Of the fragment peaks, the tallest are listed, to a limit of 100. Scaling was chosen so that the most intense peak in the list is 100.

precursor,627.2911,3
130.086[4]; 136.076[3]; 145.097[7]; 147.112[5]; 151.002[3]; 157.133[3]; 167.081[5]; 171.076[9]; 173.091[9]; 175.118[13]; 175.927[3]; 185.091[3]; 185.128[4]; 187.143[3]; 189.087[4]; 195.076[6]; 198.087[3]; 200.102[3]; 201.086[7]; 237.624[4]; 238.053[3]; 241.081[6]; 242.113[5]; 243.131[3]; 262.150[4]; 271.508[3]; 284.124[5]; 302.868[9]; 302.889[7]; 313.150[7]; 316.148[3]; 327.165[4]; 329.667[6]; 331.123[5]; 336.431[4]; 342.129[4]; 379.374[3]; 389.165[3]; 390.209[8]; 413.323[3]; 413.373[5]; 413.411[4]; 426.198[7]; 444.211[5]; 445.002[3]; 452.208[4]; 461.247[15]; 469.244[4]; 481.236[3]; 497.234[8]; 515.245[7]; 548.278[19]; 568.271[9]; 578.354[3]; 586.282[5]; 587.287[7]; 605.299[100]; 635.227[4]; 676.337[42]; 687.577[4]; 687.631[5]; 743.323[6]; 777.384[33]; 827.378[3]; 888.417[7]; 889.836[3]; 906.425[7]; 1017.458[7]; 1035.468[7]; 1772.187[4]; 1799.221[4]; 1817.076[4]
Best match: AGN(+0.98)SLAASTAEETAGSAQSR - 0.95
Calculated mass: 1878.8555 Da | Precursor mass error: -2.2 ppm | Matched intensity: 68% | Backbone bonds with an ion: 14 of 19 | Protein: Laminin subunit beta-2 (Lamb2, Q61292) | Residues: 1676-1695 | Species: Mus musculus | Neutral mass: 1878.851 Da
Ion assignments: 175.118 y1 | 262.150 y2 | 390.209 y3 | 461.247 y4 | 548.278 y5 | 605.299 y6 | 676.337 y7 | 777.384 y8 | 906.425 y9 | 1035.468 y10 | 331.123 b4 | 444.211 b5 | 515.245 b6 | 586.282 b7 | 587.287 y6-H2O | 329.667 y7-H2O^2 | 888.417 y9-H2O | 1017.458 y10-H2O | 426.198 b5-H2O | 497.234 b6-H2O | 568.271 b7-H2O | 145.097 internal TA-CO | 157.133 internal LA-CO | 171.076 internal ST-H2O | 173.091 internal TA | 185.128 internal LA | 189.087 internal ST | 200.102 internal AQ | 201.086 internal AE | 316.148 internal N(+0.98)SL | 389.165 internal STAE

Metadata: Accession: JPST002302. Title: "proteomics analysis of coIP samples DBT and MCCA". The sample was prepared from Mus musculus. Sample conditions: treatment: IgG control pull-down. Protease: trypsin. Run on Q Exactive, fragmented with HCD.